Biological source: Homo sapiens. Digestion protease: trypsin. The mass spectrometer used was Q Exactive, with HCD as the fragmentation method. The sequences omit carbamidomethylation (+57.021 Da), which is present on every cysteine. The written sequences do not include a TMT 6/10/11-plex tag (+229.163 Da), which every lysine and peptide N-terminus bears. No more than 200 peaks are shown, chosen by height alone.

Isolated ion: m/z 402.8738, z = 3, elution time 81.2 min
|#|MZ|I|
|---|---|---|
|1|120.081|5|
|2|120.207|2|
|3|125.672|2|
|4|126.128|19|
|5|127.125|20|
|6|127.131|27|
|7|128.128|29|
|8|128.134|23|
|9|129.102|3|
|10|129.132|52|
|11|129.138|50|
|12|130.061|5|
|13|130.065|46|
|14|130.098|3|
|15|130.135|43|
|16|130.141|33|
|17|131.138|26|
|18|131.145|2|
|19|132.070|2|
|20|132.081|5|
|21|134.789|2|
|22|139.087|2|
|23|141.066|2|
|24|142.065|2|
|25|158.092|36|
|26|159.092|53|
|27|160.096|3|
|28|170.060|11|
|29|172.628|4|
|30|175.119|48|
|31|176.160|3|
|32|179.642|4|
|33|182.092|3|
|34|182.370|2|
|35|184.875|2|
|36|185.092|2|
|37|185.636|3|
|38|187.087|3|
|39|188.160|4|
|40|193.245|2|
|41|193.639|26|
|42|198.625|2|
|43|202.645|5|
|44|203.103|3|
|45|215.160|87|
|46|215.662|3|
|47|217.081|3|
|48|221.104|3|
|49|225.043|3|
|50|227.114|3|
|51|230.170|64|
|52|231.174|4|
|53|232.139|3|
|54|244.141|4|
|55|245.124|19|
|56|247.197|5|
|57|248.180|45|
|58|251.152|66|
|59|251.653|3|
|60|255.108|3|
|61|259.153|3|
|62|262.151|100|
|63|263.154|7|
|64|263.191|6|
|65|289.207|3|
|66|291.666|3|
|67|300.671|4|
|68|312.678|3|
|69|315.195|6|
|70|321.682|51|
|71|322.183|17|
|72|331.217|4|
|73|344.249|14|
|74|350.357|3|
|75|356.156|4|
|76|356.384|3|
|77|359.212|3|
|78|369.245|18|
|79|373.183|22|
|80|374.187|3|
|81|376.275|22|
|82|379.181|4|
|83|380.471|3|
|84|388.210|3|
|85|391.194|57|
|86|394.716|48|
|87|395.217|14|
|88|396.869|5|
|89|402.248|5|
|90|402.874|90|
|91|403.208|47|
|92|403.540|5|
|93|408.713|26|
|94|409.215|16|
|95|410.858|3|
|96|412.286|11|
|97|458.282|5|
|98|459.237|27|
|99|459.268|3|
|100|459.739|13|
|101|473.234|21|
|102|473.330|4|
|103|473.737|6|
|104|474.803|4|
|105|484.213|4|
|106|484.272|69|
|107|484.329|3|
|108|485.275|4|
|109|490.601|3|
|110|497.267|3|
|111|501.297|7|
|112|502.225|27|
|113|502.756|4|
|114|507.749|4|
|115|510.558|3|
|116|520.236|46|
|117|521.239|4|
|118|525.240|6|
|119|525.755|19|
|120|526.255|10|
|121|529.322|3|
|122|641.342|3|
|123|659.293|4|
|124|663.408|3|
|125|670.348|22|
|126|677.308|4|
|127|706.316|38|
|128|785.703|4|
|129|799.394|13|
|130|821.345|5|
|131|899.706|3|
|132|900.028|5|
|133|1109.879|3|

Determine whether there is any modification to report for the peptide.
None.

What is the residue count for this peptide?
The peptide is 7 residues long.

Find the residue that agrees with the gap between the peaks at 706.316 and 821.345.
The gap comes to 115.029. The residue that fits is aspartate (D), residue mass 115.027.

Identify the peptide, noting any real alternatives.
RDWEESR
Assignment confidence: 99%
Next best: nothing close

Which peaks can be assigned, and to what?
126.128  reporter
127.125  reporter
127.131  reporter
128.128  reporter
128.134  reporter
129.132  reporter
129.138  reporter
130.135  reporter
130.141  reporter
131.138  reporter
131.145  reporter
158.092  y1-NH3
159.092  immonium W
160.096  immonium W iso1
175.119  y1
193.639  b1^2+
217.081  int. ES
230.170  cleaved tag
231.174  cleaved tag iso1
244.141  y2-H2O
245.124  y2-NH3
251.152  b2^2+
251.653  b2^2+ iso1
262.151  y2
263.154  y2 iso1
373.183  y3-H2O
374.187  y3-H2O iso1
391.194  y3
396.869  prec-H2O^3+
402.874  prec^3+
403.208  prec^3+ iso1
403.540  prec^3+ iso2
408.713  b4^2+
409.215  b4^2+ iso1
473.234  b5^2+
473.737  b5^2+ iso1
484.272  b2-NH3
485.275  b2-NH3 iso1
501.297  b2
502.225  y4-H2O
507.749  b6-H2O^2+
520.236  y4
521.239  y4 iso1
670.348  b3-NH3
706.316  y5
799.394  b4-NH3
821.345  y6

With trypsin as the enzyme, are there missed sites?
Yes, 1: after R1.

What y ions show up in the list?
y1, y2, y3, y4, y5 and y6.